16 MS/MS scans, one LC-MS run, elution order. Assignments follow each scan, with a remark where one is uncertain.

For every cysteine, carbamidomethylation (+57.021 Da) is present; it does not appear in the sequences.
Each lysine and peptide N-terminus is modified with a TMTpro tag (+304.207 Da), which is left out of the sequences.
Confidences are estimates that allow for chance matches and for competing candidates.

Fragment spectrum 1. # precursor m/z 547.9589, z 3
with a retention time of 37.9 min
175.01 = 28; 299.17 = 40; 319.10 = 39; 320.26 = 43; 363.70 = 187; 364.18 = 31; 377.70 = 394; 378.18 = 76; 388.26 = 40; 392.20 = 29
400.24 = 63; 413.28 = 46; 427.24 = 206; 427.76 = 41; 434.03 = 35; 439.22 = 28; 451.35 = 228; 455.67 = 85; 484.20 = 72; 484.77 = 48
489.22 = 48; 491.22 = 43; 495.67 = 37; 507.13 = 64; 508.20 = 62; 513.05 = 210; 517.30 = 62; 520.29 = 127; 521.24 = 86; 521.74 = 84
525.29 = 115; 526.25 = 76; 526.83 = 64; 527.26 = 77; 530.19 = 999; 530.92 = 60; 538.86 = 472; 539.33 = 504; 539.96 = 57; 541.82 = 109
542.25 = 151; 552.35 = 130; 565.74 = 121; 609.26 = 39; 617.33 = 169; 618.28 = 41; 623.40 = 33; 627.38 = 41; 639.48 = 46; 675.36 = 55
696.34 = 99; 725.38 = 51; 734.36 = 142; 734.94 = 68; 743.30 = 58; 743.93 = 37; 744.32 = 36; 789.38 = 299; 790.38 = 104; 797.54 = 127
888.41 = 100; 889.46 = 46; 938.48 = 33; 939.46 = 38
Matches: {"SPAGHVNGNTLDR": "firm"}
Fragment assignments: y1 at 175.01; y6 at 675.36; y7 at 789.38; y8 at 888.41; y10^2 at 541.82; b1 at 392.20; b2 at 489.22; b4 at 617.33; b5^2 at 377.70; b6^2 at 427.24; b12^2 at 734.36; a1 at 364.18; b8^2 or y9^2 at 513.05; y7 iso1 at 790.38; y8 iso1 at 889.46

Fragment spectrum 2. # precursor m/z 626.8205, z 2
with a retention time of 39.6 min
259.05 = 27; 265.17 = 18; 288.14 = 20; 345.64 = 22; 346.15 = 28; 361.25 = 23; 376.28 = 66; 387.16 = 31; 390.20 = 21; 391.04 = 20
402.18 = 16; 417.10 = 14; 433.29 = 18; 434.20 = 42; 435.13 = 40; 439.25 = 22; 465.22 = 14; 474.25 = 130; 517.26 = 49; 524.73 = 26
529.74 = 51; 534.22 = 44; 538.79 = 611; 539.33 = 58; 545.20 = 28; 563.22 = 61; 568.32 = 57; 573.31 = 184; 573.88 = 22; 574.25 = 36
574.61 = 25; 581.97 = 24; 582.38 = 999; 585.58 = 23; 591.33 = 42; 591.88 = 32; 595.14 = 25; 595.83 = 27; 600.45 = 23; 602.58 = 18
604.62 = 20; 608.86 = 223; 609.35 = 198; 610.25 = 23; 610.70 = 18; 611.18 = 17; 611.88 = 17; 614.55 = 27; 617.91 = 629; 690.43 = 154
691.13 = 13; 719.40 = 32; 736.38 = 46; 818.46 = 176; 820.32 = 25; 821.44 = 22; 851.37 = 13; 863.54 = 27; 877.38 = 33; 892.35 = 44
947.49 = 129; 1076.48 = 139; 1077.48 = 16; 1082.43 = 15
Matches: {"AGTGVQEESA": "firm"}
Fragment assignments: y4 at 435.13; y5 at 563.22; y7 at 719.40; y8 at 820.32; y9 at 877.38; b1 at 376.28; b2 at 433.29; b3 at 534.22; b4 at 591.33; b5 at 690.43; b6 at 818.46; b7 at 947.49; b8 at 1076.48; y5-H2O at 545.20; b4-H2O at 573.31; p-H2O^2 at 617.91; b8 iso1 at 1077.48

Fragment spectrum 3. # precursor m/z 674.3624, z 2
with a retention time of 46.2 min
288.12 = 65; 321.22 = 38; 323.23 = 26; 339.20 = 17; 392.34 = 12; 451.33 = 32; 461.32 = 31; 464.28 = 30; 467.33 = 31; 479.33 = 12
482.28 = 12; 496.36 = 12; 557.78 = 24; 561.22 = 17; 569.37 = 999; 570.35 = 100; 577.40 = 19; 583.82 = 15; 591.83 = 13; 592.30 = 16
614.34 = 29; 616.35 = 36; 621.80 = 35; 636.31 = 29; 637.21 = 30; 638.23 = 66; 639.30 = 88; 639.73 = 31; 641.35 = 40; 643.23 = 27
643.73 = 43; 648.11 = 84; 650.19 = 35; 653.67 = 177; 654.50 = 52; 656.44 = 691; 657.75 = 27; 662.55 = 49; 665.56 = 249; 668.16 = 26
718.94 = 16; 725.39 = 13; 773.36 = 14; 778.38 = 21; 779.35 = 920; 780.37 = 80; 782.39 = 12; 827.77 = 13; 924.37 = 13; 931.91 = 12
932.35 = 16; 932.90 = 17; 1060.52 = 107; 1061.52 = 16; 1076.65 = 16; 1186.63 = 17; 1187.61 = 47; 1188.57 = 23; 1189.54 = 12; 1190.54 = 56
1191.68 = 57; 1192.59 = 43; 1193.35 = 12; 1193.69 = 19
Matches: {"SGNTDPLSPR": "tentative"}
Fragment assignments: y5 at 569.37; b5 at 779.35; a4 at 636.31; p-H2O^2 at 665.56; y5 iso1 at 570.35; b5 iso1 at 780.37

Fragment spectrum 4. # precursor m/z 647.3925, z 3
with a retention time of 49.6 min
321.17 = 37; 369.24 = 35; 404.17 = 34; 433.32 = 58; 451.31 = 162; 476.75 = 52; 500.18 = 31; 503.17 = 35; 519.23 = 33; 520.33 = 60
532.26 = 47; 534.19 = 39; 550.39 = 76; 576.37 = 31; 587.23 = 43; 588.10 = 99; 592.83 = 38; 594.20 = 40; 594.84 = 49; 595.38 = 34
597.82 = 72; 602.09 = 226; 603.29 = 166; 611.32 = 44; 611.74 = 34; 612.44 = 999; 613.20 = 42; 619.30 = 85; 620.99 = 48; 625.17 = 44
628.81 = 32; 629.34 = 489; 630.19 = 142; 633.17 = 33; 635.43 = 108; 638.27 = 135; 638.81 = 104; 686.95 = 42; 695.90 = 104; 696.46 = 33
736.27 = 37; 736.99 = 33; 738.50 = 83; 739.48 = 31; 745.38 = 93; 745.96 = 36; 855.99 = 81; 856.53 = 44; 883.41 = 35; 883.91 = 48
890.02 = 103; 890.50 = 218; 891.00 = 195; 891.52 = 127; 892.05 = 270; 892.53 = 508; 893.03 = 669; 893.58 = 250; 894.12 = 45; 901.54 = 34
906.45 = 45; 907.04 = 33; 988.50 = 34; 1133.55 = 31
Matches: {"KGASSYSTVK": "good"}
Fragment assignments: y2 at 550.39; y4 at 738.50; y5 at 901.54; y6 at 988.50; b5^2 at 520.33; b6^2 at 602.09; b8^2 at 695.90; b9^2 at 745.38; y1 or y5^2 at 451.31; y4 iso1 at 739.48

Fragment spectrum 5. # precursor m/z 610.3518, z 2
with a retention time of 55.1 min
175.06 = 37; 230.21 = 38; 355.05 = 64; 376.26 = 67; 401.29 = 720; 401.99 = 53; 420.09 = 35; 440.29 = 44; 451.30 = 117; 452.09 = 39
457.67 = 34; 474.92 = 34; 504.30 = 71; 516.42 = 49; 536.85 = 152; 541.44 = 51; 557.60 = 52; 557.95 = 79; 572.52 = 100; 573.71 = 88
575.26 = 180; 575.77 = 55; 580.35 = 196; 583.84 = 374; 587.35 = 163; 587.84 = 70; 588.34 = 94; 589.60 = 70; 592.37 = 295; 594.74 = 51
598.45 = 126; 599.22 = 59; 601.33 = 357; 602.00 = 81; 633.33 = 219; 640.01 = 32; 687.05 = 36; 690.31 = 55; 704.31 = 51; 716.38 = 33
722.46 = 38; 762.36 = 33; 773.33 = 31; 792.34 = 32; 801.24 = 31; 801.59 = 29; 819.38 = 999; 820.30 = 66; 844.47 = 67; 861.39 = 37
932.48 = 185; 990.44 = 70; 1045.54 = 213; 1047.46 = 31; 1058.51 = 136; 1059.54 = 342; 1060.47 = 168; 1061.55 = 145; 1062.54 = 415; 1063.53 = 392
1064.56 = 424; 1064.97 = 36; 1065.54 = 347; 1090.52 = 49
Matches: {"AQEADLLR": "firm"}
Fragment assignments: y1 at 175.06; y3 at 401.29; y4 at 516.42; y5 at 587.35; y6 at 716.38; y7 at 844.47; b1 at 376.26; b2 at 504.30; b3 at 633.33; b4 at 704.31; b5 at 819.38; b6 at 932.48; b7 at 1045.54; p-H2O^2 at 601.33; b5 iso1 at 820.30

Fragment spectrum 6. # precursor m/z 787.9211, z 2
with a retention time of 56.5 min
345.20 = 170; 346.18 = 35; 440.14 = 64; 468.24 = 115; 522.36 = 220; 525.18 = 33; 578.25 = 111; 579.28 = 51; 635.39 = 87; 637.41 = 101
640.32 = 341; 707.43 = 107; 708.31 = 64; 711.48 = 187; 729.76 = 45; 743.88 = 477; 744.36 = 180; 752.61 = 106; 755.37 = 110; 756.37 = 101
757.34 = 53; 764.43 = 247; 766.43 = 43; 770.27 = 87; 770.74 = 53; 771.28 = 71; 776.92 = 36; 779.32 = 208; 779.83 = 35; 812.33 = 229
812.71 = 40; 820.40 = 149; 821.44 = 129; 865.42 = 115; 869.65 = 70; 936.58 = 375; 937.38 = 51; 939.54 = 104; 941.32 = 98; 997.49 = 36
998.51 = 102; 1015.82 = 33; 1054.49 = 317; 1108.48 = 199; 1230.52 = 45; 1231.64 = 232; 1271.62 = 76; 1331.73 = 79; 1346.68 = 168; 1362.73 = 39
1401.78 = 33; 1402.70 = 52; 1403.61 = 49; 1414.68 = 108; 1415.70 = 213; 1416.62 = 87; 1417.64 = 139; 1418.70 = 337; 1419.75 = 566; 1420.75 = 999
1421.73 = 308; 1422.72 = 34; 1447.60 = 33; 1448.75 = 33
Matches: {"GTDELPPTDGLR": "good"}
Fragment assignments: y3 at 345.20; y7 at 755.37; y9 at 997.49; b3 at 578.25; b4 at 707.43; b5 at 820.40; b9 at 1230.52; b3 iso1 at 579.28; b4 iso1 at 708.31

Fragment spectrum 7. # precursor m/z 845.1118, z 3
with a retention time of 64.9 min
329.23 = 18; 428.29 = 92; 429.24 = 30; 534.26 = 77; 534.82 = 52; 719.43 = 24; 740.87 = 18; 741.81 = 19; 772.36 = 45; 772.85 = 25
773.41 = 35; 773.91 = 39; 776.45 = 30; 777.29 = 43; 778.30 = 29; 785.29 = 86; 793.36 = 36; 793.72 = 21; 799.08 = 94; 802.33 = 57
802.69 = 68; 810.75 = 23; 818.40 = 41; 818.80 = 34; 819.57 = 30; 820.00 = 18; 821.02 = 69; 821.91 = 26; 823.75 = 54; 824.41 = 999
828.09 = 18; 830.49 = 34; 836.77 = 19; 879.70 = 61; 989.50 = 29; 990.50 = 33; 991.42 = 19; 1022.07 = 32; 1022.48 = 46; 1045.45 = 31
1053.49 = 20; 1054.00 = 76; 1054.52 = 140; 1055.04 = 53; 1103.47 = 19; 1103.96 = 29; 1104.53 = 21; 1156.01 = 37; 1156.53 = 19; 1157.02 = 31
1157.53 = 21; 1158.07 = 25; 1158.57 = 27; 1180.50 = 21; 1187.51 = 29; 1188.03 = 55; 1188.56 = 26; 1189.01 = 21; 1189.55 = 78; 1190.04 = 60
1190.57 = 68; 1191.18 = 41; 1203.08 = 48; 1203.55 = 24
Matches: {"KTNDQM[Oxidation]SDLVFSDVPGR": "good"}
Fragment assignments: y4 at 428.29; y7 at 777.29; y9 at 989.50; y10 at 1104.53; b8^2 at 772.85; b13^2 at 1053.49; y4 iso1 at 429.24

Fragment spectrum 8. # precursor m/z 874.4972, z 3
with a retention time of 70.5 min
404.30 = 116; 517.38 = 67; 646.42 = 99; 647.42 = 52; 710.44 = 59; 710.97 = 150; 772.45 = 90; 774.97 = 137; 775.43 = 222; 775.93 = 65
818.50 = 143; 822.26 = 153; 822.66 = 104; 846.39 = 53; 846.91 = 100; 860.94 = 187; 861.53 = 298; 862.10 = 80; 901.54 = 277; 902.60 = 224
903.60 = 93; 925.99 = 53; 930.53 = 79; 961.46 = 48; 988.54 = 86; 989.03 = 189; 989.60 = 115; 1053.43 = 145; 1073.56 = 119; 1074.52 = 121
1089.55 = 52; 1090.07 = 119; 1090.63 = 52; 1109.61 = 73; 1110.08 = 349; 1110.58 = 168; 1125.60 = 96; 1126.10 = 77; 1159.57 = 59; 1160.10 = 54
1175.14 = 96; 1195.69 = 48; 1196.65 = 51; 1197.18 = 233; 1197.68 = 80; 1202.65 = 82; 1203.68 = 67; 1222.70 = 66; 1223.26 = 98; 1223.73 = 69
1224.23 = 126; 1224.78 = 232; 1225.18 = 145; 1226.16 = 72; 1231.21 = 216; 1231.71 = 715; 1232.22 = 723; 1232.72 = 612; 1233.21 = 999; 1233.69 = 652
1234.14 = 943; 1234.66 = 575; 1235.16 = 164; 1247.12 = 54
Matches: {"VLEGNLGKEGDEATGVAVVR": "good"}
Fragment assignments: y8 at 772.45; y9 at 901.54; y11 at 1073.56; y12 at 1202.65; y14^2 at 846.91; y17^2 at 989.03; y18^2 at 1053.43; y19^2 at 1110.08; b1 at 404.30; b2 at 517.38; b3 at 646.42; b6 at 930.53; b8^2 at 710.44; b9^2 at 774.97; b11^2 at 860.94; b16^2 at 1090.07; b17^2 at 1125.60; b18^2 at 1175.14; b19^2 at 1224.23; b3 iso1 at 647.42; y12 iso1 at 1203.68

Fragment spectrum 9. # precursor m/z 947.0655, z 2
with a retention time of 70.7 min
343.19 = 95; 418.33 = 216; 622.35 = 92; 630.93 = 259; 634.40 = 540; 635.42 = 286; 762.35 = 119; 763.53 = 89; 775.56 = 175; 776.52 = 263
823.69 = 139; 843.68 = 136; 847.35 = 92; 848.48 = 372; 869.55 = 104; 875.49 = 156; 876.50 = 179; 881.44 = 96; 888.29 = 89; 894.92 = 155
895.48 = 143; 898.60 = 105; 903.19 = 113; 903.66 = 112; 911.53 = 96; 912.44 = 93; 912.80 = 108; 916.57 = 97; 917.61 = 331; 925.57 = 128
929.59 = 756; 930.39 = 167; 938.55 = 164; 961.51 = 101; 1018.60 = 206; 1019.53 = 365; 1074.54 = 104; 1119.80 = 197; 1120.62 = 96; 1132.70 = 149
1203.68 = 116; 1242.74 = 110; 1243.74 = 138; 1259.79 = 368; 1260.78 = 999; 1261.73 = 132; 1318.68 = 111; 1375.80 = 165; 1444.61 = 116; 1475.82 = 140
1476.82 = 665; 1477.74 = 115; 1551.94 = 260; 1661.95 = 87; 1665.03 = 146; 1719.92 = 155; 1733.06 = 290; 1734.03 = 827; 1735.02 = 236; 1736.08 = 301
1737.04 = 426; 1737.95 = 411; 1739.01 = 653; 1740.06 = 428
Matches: {"ITDQLGWKPAR": "good"}
Fragment assignments: y3 at 343.19; y4 at 775.56; y5 at 961.51; y6 at 1018.60; y8 at 1259.79; y10 at 1475.82; b1 at 418.33; b3 at 634.40; b4 at 762.35; b5 at 875.49; y8-NH3 at 1242.74; b3 iso1 at 635.42

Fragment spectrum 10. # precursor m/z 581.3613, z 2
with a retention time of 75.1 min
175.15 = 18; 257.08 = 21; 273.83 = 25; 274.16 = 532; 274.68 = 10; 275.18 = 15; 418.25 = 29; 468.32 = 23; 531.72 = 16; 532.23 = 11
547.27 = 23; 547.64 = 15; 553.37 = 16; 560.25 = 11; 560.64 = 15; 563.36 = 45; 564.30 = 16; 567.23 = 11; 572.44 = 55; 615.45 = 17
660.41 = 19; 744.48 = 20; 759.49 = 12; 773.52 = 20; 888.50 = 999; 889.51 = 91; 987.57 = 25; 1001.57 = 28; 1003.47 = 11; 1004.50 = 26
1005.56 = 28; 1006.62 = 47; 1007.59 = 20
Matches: {"IEIIDVR": "fair", "LELIDVR": "speculative"}
Fragment assignments for the first candidate: y2 at 274.16; y6 at 744.48; b1 at 418.25; b2 at 547.27; b3 at 660.41; b4 at 773.52; b5 at 888.50; b6 at 987.57; y2-NH3 at 257.08; p-H2O^2 at 572.44; b5 iso1 at 889.51

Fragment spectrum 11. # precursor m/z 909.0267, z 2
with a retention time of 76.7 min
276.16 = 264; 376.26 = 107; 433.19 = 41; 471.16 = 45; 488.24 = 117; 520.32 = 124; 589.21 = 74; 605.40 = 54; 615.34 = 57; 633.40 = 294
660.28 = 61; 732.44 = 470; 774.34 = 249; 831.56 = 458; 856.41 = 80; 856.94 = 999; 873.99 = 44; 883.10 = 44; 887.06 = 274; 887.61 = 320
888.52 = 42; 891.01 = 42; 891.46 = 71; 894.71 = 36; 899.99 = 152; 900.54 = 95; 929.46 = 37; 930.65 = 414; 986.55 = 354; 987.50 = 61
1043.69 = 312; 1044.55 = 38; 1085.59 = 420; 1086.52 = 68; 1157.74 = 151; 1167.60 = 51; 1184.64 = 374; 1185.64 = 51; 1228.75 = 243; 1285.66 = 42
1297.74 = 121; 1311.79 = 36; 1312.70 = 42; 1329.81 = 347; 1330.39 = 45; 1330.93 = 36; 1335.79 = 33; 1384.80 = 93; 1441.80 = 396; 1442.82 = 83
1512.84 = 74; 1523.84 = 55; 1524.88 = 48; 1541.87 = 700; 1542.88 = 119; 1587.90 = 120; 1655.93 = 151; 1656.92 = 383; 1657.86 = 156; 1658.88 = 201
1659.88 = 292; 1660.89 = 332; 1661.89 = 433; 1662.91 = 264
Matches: {"AGSLVVVINATPDTR": "firm"}
Fragment assignments: y2 at 276.16; y4 at 488.24; y5 at 589.21; y6 at 660.28; y7 at 774.34; y8 at 887.61; y9 at 986.55; y10 at 1085.59; y11 at 1184.64; y12 at 1297.74; y13 at 1384.80; y14 at 1441.80; b1 at 376.26; b2 at 433.19; b3 at 520.32; b4 at 633.40; b5 at 732.44; b6 at 831.56; b7 at 930.65; b8 at 1043.69; b9 at 1157.74; b10 at 1228.75; b11 at 1329.81; b13 at 1541.87; y4-NH3 at 471.16; y11-NH3 at 1167.60; b4-H2O at 615.34; b11-H2O at 1311.79; b11-NH3 at 1312.70; b13-H2O at 1523.84; a4 at 605.40; p-H2O^2 at 899.99; y8 iso1 at 888.52; y9 iso1 at 987.50; b8 iso1 at 1044.55; y10 iso1 at 1086.52; y11 iso1 at 1185.64; y14 iso1 at 1442.82; b13 iso1 at 1542.88

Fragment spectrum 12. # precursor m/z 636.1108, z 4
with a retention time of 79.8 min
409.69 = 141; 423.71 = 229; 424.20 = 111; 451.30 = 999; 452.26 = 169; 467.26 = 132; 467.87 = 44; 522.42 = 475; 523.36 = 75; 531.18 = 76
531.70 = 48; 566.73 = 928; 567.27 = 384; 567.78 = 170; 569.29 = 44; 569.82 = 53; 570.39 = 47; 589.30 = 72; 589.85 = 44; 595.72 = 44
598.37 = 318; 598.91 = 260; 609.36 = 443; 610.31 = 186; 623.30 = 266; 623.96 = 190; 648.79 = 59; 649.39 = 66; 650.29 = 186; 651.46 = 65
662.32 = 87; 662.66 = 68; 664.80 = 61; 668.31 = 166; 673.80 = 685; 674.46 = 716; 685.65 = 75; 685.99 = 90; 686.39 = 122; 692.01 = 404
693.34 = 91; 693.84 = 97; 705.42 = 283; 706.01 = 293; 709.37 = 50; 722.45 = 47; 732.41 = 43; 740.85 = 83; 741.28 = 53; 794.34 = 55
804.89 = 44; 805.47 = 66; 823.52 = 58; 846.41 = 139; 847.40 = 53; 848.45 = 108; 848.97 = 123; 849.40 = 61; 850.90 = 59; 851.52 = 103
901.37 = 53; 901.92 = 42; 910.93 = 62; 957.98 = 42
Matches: {"ANCPVSQALTGTTITLSAK": "firm"}
Fragment assignments: y1 at 451.30; y2 at 522.42; y3 at 609.36; y4 at 722.45; y5 at 823.52; y9^2 at 598.37; y12^2 at 740.85; y14^2 at 848.97; b3 at 650.29; b5 at 846.41; b8^2 at 566.73; b9^2 at 623.30; b10^2 at 673.80; b11-H2O^2 at 693.34; y11^2 or y4-NH3 at 705.42; y1 iso1 at 452.26; y2 iso1 at 523.36; y3 iso1 at 610.31; b3 iso1 at 651.46; b5 iso1 at 847.40

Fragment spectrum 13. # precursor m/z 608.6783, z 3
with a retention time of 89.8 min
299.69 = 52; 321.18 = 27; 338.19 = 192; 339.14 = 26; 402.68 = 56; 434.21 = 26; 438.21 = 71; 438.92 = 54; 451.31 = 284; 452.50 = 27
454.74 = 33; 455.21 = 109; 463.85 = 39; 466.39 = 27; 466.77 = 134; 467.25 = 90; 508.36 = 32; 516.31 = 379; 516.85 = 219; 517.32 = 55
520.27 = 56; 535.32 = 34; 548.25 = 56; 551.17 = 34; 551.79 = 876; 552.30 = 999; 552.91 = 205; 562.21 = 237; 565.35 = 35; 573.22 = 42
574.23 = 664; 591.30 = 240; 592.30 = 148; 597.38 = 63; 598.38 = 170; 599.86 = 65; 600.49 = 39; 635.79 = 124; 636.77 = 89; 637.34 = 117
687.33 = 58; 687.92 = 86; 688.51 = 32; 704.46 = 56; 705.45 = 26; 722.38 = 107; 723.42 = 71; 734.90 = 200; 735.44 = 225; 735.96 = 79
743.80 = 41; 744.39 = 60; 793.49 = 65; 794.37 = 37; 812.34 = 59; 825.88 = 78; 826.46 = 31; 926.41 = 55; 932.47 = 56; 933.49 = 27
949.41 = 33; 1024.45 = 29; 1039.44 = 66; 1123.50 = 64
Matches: {"EVAEAAGVALGTLYR": "firm"}
Fragment assignments: y2 at 338.19; y3 at 451.31; y4 at 552.30; y6 at 722.38; y7 at 793.49; y9 at 949.41; b7 at 932.47; b8^2 at 516.31; b9^2 at 551.79; y2-NH3 at 321.18; y4-NH3 at 535.32; y5-H2O at 591.30; y6-H2O at 704.46; b13-H2O^2 at 734.90; b11^2 or y13-H2O^2 at 637.34; y3 iso1 at 452.50; y6-H2O iso1 at 705.45; y7 iso1 at 794.37; b7 iso1 at 933.49

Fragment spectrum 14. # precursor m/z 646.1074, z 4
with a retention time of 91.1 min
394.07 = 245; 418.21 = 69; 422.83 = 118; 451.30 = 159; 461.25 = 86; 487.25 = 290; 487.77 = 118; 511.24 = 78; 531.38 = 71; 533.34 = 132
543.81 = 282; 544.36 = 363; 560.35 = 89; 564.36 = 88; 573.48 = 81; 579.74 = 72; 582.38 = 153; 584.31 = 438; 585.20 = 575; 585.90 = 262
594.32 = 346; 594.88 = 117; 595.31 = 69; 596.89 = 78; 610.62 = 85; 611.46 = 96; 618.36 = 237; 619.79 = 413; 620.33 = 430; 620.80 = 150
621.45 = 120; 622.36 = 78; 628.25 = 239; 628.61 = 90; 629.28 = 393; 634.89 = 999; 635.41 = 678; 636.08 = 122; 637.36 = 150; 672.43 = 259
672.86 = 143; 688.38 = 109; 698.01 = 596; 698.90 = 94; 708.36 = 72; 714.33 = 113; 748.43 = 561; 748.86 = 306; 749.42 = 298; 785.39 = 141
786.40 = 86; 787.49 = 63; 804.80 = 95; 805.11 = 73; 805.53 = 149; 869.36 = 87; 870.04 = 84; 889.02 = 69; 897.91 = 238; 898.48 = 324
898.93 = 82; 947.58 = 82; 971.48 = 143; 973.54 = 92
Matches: {"GVVQVGEITVGAPVWASIDSHR": "firm"}
Fragment assignments: y6 at 714.33; y7 at 785.39; y8 at 971.48; y10^2 at 584.31; y11^2 at 619.79; y13^2 at 698.01; y14^2 at 748.43; y15^2 at 805.11; y16^2 at 869.36; y17^2 at 897.91; y18^2 at 947.58; b2 at 461.25; b3 at 560.35; b4 at 688.38; b7 at 973.54; b11^2 at 672.43; y17-H2O^2 at 889.02; y7 iso1 at 786.40

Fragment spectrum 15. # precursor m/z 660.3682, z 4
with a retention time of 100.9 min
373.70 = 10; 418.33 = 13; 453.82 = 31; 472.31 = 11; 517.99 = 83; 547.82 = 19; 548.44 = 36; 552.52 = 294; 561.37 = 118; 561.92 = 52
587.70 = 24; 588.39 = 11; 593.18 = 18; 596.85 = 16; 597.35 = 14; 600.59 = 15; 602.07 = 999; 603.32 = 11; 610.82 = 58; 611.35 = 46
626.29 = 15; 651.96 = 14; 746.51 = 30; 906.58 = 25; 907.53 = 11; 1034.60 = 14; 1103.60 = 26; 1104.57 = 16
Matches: {"FASLNSAVWSGGSFIYVPK": "tentative"}
Fragment assignments: y2 at 548.44

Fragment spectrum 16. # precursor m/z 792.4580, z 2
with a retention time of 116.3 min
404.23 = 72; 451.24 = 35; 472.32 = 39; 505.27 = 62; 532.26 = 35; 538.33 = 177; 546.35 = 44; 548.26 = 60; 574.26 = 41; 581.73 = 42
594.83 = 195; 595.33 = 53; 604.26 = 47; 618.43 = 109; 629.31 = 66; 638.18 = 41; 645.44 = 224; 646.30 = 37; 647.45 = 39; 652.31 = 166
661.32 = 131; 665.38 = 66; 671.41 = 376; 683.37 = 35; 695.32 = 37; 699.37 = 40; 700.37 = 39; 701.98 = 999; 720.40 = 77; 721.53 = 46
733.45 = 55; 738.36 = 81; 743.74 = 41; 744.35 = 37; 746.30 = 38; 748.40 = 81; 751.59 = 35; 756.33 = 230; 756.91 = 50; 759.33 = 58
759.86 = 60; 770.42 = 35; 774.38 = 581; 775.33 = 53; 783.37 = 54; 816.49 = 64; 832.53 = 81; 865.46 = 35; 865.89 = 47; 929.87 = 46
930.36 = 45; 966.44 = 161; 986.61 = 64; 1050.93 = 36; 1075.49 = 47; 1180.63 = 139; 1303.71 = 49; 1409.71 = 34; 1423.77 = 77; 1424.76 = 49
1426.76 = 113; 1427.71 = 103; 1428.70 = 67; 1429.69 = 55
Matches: {"VTIPGFLTFER": "good"}
Fragment assignments: y3 at 451.24; y5 at 665.38; y8 at 966.44; y10 at 1180.63; b1 at 404.23; b2 at 505.27; b3 at 618.43; b10 at 1409.71

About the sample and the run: Biological source: Streptomyces formicae. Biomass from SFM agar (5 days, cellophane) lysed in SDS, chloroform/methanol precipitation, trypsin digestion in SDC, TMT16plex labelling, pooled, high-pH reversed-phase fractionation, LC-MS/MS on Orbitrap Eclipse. The sample: material: whole-cell biomass; medium: SFM agar; time: 5 days growth. Proteins were digested with trypsin. Mass spectrometer Orbitrap Eclipse, fragmentation CID. Low-resolution MS/MS; allow 0.5 m/z on fragment masses.